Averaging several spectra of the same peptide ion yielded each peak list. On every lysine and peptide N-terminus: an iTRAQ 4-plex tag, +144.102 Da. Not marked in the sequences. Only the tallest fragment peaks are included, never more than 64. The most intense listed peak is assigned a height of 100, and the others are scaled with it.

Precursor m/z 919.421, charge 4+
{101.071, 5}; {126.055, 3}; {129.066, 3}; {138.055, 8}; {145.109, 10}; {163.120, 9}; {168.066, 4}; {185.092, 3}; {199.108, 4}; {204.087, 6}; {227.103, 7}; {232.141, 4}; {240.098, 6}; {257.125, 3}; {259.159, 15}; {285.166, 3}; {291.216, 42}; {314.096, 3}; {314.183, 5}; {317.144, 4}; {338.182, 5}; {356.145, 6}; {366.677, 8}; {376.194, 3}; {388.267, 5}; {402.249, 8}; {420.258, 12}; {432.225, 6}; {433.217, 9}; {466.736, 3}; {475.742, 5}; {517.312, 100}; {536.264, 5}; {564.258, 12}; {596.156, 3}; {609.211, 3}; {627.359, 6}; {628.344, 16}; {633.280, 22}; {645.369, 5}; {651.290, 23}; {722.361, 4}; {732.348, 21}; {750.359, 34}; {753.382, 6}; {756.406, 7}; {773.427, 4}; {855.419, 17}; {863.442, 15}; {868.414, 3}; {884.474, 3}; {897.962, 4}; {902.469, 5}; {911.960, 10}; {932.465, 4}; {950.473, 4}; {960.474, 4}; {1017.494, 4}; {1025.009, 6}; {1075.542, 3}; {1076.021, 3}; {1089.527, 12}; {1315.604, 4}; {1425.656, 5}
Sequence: SGSGMSVISSSSVDQRLPEEPSS[+79.9663]EDEQQPEK
P(correct): 0.50
Other possibilities: SGSGMSVISSSSVDQRLPEEPS[+79.9663]SEDEQQPEK (0.45)
The site of the modification is ambiguous.
Protein match: Intersectin-1 (Itsn1, Q9Z0R4); Position in protein: 313-343; Protein's organism: Mus musculus
Matched peaks, assuming the first: [(517.312, "y3"), (291.216, "y1"), (750.359, "b7"), (651.290, "b6"), (633.280, "b6-H2O"), (732.348, "b7-H2O"), (855.419, "b16 2+"), (628.344, "y4-NH3"), (863.442, "b8"), (259.159, "y3 2+"), (564.258, "b5"), (420.258, "y2"), (1089.527, "b20 2+"), (145.109, "tag ion"), (911.960, "b17 2+"), (433.217, "b4"), (402.249, "y2-H2O"), (227.103, "internal-PE"), (756.406, "y5-NH3"), (1025.009, "b19 2+"), (627.359, "y4-H2O"), (356.145, "internal-PEE"), (902.469, "y6"), (314.183, "y4-H2O 2+"), (101.071, "Q immonium"), (645.369, "y4"), (1425.656, "b14"), (536.264, "a5"), (722.361, "a7"), (932.465, "b9-H2O"), (199.108, "internal-PE-CO"), (1017.494, "y7"), (950.473, "b9"), (232.141, "b1"), (773.427, "y5"), (596.156, "internal-PSS[+79.9663]ED"), (376.194, "b3"), (257.125, "internal-QQ"), (185.092, "internal-PS"), (285.166, "internal-QR")]

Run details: Sample organism: Mus musculus. Fragmented using HCD.